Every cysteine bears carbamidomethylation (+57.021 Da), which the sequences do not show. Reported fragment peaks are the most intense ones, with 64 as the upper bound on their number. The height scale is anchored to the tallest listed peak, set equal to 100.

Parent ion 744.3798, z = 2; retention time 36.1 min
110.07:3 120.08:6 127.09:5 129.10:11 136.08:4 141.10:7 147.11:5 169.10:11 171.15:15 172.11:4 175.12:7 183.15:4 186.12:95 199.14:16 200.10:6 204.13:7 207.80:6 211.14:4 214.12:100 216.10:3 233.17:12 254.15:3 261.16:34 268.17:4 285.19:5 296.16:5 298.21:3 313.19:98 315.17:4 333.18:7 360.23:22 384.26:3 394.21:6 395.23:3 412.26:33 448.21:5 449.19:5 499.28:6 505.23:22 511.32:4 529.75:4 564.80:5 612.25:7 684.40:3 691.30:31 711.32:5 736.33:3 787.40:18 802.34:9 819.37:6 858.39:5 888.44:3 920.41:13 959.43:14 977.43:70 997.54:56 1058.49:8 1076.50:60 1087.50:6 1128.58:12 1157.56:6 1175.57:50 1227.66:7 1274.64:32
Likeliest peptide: NVVVVGTQWGDEGK
Certainty: very high, 99%
Theoretical neutral mass: 1486.7416 Da
Error: +2.3 ppm
Share of listed intensity explained: 72%
Backbone bonds with an ion: 12 of 13
Neutral mass: 1486.745 Da
Order not fixed by the main ion series: N1-V2
Ion assignments: {"129.10": "y1-H2O", "147.11": "y1", "171.15": "internal VV-CO", "186.12": "a2", "199.14": "internal VV", "204.13": "y2", "214.12": "b2", "285.19": "a3", "296.16": "b3-NH3", "298.21": "internal VVV", "313.19": "b3", "315.17": "y3-H2O", "333.18": "y3", "384.26": "a4", "395.23": "b4-NH3", "412.26": "b4", "448.21": "y4", "505.23": "y5", "511.32": "b5", "529.75": "y10-H2O 2+", "691.30": "y6", "802.34": "y7-NH3", "819.37": "y7", "920.41": "y8", "959.43": "y9-H2O", "977.43": "y9", "1058.49": "y10-H2O", "1076.50": "y10", "1157.56": "y11-H2O", "1175.57": "y11", "1274.64": "y12"}

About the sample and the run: The origin of the sample is Burkholderia sp. H5.7(2011). The sample: strain: SRS-46; genome: SAMN08567954; material: cells; treatment: untreated (no uranium); dose: 0 µM uranium; time: 1 day; medium: 4 M medium with 0.04% yeast extract. Proteins were proteolysed with trypsin. MS used: Q Exactive.